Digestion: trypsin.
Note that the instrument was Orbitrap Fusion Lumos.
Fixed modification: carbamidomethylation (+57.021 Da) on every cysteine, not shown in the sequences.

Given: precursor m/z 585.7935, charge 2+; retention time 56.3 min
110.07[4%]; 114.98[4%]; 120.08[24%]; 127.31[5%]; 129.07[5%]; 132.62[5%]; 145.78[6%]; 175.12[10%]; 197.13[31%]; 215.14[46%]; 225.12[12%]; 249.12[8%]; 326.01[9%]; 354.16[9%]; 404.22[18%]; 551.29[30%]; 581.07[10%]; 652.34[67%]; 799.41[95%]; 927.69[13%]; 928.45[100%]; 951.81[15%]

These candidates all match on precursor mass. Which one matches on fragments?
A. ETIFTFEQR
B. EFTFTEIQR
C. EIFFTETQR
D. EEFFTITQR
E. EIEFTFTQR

E
Totals of matched b and y ions: 1 for A, 1 for B, 3 for C, 2 for D and 6 for E.

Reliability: 0.99
What each peak is: imm(F) at 120.08, y1 at 175.12, a2 at 215.14, b2-H2O at 225.12, internal-FT at 249.12, b3-H2O at 354.16, y3 at 404.22, y4 at 551.29, y5 at 652.34, y6 at 799.41, y7 at 928.45